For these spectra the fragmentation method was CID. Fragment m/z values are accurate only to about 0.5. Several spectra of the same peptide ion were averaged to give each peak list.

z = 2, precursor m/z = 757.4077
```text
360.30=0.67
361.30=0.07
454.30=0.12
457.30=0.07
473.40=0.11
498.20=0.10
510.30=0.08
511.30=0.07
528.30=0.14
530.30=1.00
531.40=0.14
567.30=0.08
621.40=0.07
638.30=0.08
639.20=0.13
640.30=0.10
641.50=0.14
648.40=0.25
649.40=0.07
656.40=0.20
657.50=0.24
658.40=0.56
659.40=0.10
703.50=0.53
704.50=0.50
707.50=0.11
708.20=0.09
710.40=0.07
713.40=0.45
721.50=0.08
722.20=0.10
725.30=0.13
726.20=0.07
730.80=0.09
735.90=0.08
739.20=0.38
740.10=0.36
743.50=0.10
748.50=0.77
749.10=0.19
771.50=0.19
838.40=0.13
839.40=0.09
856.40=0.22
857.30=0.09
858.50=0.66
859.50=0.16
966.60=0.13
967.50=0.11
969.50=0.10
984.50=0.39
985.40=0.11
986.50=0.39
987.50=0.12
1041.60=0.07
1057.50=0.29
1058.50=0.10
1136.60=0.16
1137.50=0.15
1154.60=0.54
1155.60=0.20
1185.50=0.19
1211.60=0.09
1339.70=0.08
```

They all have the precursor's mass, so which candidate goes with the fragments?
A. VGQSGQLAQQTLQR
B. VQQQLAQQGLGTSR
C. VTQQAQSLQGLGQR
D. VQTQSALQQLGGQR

The answer is C.

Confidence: 99%
Matched peaks:
360.30 y3
473.40 y4
530.30 y5
658.40 y6
771.50 y7
858.50 y8
986.50 y9
1057.50 y10
1185.50 y11
657.50 y12^2+
457.30 b4
528.30 b5
656.40 b6
743.50 b7
856.40 b8
984.50 b9
1041.60 b10
1154.60 b11
1211.60 b12
1339.70 b13
969.50 y9-NH3
510.30 b5-H2O
638.30 b6-H2O
725.30 b7-H2O
838.40 b8-H2O
1136.60 b11-H2O
748.50 precursor-H2O^2+
361.30 y3 isotope
531.40 y5 isotope
659.40 y6 isotope
726.20 b7-H2O isotope
857.30 b8 isotope
859.50 y8 isotope
985.40 b9 isotope
987.50 y9 isotope
1058.50 y10 isotope
1137.50 b11-H2O isotope
1155.60 b11 isotope